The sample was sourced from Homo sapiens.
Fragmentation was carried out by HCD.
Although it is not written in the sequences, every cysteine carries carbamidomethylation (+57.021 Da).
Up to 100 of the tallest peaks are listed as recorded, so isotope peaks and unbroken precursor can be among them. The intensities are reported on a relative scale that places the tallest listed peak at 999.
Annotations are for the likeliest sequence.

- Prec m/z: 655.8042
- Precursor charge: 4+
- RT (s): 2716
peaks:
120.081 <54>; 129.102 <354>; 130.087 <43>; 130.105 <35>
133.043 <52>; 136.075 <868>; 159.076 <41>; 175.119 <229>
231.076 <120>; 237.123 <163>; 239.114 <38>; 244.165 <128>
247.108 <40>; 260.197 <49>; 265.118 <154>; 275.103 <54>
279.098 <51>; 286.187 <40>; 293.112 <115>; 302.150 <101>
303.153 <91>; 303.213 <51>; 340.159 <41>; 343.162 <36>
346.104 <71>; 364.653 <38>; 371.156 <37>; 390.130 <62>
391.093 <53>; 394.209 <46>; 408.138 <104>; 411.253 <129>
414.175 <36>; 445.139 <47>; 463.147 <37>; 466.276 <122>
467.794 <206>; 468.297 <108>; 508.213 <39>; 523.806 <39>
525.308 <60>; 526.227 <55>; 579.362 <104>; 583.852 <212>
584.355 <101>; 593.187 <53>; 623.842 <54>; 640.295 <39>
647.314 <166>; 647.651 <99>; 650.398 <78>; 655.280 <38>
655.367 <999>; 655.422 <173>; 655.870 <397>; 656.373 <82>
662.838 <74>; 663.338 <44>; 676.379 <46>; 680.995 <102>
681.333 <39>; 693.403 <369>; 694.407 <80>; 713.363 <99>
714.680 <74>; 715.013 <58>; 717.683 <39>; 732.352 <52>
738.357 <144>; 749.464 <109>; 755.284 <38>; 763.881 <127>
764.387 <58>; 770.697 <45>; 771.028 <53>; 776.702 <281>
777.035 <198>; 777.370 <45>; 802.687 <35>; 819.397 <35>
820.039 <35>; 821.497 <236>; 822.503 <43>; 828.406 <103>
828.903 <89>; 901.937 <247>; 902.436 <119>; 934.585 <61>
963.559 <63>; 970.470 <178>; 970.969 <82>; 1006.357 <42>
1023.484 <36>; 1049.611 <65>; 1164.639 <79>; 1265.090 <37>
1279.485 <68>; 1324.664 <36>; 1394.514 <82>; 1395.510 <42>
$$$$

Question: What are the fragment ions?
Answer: 136.075 -> imm Y, 776.702 -> y19^3, 901.937 -> y14^2, 175.119 -> y1, 777.035 -> y19^3+i, 970.470 -> y15^2, 647.314 -> y15^3, 265.118 -> a2, 738.357 -> y18^3, 763.881 -> y12^2, 466.276 -> y3, 902.436 -> y14^2+i, 293.112 -> b2, 579.362 -> y4, 408.138 -> b3, 828.406 -> y13^2, 680.995 -> y16^3, 713.363 -> y11^2, 647.651 -> y15^3+i, 828.903 -> y13^2+i, 970.969 -> y15^2+i, 1164.639 -> y9, 662.838 -> y10^2, 714.680 -> y17^3, 390.130 -> b3-H2O, 715.013 -> y17^3+i, 764.387 -> y12^2+i, 120.081 -> imm F, 275.103 -> b2-H2O, 133.043 -> imm C(cam), 279.098 -> internal-YD, 303.213 -> y2, 676.379 -> y5-H2O, 777.370 -> y19^3+2i, 663.338 -> y10^2+i, 340.159 -> internal-TTH, 286.187 -> y2-NH3, 681.333 -> y16^3+i, 239.114 -> internal-TH, 1324.664 -> y10, 343.162 -> internal-NDI, 414.175 -> internal-HFE, 819.397 -> y13-H2O^2

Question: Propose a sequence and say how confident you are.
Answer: (+42.01)-SYDATTHFETTCNDIKDIYKR
Confidence: 90%
Not ruled out: (+42.01)-SYDATTHFETTCDNIKDIYKR (5%)